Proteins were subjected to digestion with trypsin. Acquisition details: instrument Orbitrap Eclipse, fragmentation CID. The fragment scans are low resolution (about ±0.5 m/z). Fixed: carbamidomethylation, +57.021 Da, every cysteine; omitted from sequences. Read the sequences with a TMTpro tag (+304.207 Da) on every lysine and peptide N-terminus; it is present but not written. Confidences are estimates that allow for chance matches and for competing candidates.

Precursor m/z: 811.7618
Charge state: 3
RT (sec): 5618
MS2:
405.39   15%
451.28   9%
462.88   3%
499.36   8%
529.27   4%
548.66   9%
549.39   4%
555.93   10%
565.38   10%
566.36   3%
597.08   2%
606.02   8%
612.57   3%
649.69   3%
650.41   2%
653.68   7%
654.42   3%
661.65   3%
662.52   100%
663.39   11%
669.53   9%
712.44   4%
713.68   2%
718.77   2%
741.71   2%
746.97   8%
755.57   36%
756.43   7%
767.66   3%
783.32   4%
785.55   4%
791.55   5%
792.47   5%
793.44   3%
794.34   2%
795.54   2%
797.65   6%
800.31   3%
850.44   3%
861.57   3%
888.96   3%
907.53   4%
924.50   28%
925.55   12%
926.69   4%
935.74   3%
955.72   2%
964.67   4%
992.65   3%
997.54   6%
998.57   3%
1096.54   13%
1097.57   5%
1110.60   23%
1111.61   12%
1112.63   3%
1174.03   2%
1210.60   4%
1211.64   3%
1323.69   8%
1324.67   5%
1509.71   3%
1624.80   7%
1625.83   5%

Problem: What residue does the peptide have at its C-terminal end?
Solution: K = lysine.

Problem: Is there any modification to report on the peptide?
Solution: No.

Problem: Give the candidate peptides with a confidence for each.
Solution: ATGGSDGFVNIWDPFNK
Est. probability: 99%

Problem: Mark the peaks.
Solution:
ion	m/z
y1+	451.28
y2+	565.38
y3+	712.44
y4++	405.39
y5+	924.50
y5++	462.88
y6+	1110.60
y6++	555.93
y8++	669.53
b7+	850.44
b8+	997.54
b8++	499.36
b9+	1096.54
b9++	548.66
b10+	1210.60
b10++	606.02
b11+	1323.69
b11++	662.52
b12+	1509.71
b12++	755.57
b13+	1624.80
b14++	861.57
y4-H2O+	791.55
y5-NH3+	907.53
a5+	650.41
y2+ M+1	566.36
y5+ M+1	925.55
b8+ M+1	998.57
b9+ M+1	1097.57
y6+ M+1	1111.61
b10+ M+1	1211.64
b11+ M+1	1324.67
b13+ M+1	1625.83

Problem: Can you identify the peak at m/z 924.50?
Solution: The ion at m/z 924.50 is y5+, corresponding to the last 5 residues (DPFNK), charge 1+.

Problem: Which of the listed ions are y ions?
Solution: y1, y2, y3, y4, y5, y6 and y8.

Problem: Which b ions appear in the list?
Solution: b7, b8, b9, b10, b11, b12, b13 and b14.

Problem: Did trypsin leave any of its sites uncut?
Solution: No, none.